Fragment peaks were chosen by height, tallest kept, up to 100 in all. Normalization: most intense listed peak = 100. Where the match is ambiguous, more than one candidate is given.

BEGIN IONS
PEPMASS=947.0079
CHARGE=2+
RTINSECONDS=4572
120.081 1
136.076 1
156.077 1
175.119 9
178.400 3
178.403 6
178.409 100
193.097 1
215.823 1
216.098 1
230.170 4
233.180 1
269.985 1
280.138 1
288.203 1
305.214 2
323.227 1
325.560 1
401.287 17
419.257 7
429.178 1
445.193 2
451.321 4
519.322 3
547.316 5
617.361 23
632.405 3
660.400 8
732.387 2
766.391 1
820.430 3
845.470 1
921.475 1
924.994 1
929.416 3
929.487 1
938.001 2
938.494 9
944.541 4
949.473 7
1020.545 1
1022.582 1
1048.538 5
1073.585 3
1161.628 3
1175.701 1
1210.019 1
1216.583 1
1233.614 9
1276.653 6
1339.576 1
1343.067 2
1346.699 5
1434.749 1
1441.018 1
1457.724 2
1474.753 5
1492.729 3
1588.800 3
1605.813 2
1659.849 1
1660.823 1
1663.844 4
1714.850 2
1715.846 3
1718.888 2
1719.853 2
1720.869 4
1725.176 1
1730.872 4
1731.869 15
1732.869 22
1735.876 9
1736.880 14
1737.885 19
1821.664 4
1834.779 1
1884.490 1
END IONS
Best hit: (tmtpro)-NQIC(cam)EVLDTDLIR
Match confidence: high, 99%
Formula: C74[13C]7H138N20[15N]2O27S; Monoisotopic mass: 1891.9998 Da; Error: +0.8 ppm; Matched intensity: 38%; Backbone bonds with an ion: 11 of 12; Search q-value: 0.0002; Source protein: T-complex protein 11-like protein 2 (TCP11L2, Q8N4U5); Protein positions: 153-165; Order not shown by the fragments: T9-D10
Marked peaks: 175.119: y_1, 288.203: y_2, 305.214: cleaved tag, 401.287: y_3, 419.257: b_1, 445.193: internal LDTD, 519.322: a_2, 547.316: b_2, 617.361: y_5, 632.405: a_3, 660.400: b_3, 732.387: y_6, 820.430: b_4, 845.470: y_7, 921.475: a_5, 938.001: p-H2O^2, 938.494: p-NH3^2, 944.541: y_8, 949.473: b_5, 1020.545: a_6, 1048.538: b_6, 1073.585: y_9, 1161.628: b_7, 1216.583: y_10-NH3, 1233.614: y_10, 1276.653: b_8, 1346.699: y_11, 1457.724: y_12-NH3, 1474.753: y_12, 1492.729: b_10, 1605.813: b_11, 1718.888: b_12

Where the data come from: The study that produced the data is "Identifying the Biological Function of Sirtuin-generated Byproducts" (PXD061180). The sample originates from Homo sapiens. Peptides were generated by digestion with trypsin. Fragmentation was carried out by HCD, with Orbitrap Fusion Lumos as the instrument.